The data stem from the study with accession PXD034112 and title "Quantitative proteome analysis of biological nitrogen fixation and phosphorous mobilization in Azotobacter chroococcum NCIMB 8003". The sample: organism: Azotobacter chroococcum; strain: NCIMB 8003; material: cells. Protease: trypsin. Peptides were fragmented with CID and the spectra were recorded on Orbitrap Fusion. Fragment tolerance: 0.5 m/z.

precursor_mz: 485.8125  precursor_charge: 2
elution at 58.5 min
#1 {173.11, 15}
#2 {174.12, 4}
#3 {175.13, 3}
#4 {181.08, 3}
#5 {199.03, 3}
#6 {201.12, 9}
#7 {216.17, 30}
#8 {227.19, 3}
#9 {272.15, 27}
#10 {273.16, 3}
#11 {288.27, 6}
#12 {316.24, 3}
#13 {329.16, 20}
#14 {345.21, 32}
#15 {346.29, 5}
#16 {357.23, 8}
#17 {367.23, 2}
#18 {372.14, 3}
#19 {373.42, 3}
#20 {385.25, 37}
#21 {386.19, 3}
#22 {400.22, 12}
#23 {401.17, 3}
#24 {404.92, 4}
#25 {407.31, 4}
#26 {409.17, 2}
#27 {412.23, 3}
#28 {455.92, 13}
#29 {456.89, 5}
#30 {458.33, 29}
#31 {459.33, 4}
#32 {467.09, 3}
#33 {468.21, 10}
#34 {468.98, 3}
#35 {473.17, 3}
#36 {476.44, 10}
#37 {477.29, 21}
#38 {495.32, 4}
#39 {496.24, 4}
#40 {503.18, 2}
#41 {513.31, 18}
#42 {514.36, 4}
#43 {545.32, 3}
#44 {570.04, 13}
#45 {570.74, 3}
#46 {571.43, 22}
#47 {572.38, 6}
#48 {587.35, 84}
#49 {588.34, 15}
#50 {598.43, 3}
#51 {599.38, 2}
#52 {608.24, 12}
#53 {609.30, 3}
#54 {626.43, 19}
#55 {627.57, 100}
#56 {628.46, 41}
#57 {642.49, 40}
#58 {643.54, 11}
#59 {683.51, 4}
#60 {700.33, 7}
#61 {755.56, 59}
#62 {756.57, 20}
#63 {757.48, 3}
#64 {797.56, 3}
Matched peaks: y1 at 175.13, b2-NH3 at 199.03, b2 at 216.17, y2 at 288.27, b3 at 329.16, y3 at 345.21, b4 at 400.22, b4 isotope at 401.17, y4 at 458.33, y4 isotope at 459.33, b5-H2O at 495.32, b5-NH3 at 496.24, b5 at 513.31, b5 isotope at 514.36, y5 at 571.43, y5 isotope at 572.38, a6 at 598.43, b6 at 626.43, y6 at 642.49, y6 isotope at 643.54, b7 at 683.51, y7 at 755.56, y7 isotope at 756.57
Hits:
1) SQLALIGLR (99%)
Modified residues: none | Elemental formula: C43H79N13O12 | Monoisotopic mass: 969.5971 Da | Intensity explained: 42% | Bonds covered: 7 of 8 | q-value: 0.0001 | Neutral mass: 969.610 Da | Order taken from the database: S1-Q2